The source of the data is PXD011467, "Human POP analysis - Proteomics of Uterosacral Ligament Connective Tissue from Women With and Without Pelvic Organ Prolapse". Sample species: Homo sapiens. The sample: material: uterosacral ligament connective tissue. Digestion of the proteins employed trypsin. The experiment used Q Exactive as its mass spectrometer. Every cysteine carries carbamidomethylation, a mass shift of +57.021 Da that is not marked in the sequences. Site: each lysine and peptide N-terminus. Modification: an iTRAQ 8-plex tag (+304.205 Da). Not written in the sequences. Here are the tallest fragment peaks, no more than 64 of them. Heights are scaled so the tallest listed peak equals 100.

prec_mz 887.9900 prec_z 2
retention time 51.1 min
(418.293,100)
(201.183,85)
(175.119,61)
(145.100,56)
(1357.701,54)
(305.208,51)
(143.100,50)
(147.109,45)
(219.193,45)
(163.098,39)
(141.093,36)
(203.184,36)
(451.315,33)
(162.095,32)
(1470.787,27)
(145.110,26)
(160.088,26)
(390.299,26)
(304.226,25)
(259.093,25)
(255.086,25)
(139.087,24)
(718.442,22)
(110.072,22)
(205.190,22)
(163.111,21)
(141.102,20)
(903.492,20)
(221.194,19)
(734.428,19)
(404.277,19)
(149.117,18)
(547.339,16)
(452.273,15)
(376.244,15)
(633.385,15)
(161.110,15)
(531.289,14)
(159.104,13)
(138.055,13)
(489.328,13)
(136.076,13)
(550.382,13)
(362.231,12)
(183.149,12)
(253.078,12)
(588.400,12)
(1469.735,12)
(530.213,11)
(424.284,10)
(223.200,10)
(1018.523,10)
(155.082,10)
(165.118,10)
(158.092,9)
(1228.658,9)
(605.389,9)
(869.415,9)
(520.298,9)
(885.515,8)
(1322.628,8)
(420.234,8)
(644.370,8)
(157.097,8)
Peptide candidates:
* IETQNQLLGIADR	90%
Formula: C69[13C]7H131N22[15N]O25 | Monoisotopic mass: 1773.9892 Da | Precursor error: -13.4 ppm | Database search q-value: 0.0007 | From protein: Dysferlin (DYSF, O75923) | Protein positions: 672-684 | Protein's organism: Homo sapiens | Order not fixed by the main ion series: T3-N5, Q6-L7, G9-D12
Fragment annotation:
ion	m/z
y1	175.12
y5	531.29
y6	644.37
y8	885.52
y11	1228.66
y12	1357.70
b1	418.29
b2	547.34
y1-NH3	158.09
a1	390.30